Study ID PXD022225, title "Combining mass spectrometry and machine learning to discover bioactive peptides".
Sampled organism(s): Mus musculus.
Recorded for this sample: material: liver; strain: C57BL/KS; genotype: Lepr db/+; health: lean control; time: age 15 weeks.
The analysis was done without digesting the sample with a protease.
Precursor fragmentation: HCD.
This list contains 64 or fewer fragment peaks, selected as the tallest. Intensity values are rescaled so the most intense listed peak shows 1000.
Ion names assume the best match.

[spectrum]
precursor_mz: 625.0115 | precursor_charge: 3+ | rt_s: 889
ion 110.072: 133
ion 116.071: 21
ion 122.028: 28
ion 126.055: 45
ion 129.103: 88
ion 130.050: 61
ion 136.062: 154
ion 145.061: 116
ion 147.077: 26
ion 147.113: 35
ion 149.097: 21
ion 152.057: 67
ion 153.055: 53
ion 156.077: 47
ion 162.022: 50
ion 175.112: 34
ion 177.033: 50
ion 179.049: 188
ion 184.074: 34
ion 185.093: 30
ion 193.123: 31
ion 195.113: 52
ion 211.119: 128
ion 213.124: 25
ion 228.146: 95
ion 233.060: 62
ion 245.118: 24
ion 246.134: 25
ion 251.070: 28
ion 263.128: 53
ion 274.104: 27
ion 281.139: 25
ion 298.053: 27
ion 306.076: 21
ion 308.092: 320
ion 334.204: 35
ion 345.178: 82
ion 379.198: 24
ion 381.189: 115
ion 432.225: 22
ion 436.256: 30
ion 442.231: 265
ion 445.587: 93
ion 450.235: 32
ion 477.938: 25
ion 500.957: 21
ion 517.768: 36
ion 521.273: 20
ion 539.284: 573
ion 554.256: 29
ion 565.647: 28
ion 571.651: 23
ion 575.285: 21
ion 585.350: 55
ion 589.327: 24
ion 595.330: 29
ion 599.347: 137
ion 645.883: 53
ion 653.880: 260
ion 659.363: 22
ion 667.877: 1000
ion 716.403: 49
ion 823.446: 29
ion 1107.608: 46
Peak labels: y4+ at 345.178; y5+ at 442.231; y6+ at 539.284; y17++ at 823.446; b2+ at 228.146; b6++ at 334.204; b12++ at 599.347; b13++ at 667.877; b14++ at 716.403; y6-H2O+ at 521.273; b2-NH3+ at 211.119; b13-NH3++ at 659.363; internal-PS at 185.093; internal-PP at 195.113; internal-PPPS at 379.198; internal-PPPSA at 450.235; immonium H at 110.072
Assignment: ARPVSRPAPPPAHPPPSAA (prob. 0.90)
Elemental formula: C84H133N27O22 | Intensity explained: 50% | Protein match: Coiled-coil-helix-coiled-coil-helix domain containing 10 (Chchd10, Q7TNL9) | Position in protein: 10-28 | Organism: Mus musculus | Precursor neutral mass: 1872.013 Da | Order taken from the database: A1-R2, P3-R6, P7-A12, P16-A19